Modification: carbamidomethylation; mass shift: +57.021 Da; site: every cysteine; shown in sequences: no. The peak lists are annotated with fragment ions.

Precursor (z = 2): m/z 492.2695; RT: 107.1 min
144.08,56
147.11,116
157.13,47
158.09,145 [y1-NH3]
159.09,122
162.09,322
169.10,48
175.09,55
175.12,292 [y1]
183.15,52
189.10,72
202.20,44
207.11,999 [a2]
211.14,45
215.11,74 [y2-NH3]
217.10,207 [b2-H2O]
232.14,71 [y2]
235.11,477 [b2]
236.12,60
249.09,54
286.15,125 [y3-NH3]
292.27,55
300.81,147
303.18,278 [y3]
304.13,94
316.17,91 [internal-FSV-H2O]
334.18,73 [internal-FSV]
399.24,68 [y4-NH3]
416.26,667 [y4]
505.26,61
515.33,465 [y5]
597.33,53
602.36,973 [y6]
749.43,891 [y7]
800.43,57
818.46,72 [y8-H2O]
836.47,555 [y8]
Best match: FSFSVLAGR
Probability: 99%
Alternatives: none in contention
Error: +0.8 ppm
Measured neutral mass: 982.524 Da

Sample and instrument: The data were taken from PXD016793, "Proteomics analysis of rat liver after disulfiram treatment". The origin of the sample is Rattus norvegicus. Sample conditions: strain: Sprague-Dawley; material: liver; treatment: disulfiram; dose: 100 mg/kg body weight; medium: standard diet; time: 12 weeks. Proteins were proteolysed with trypsin. Fragment spectra were generated by HCD and measured on Q Exactive.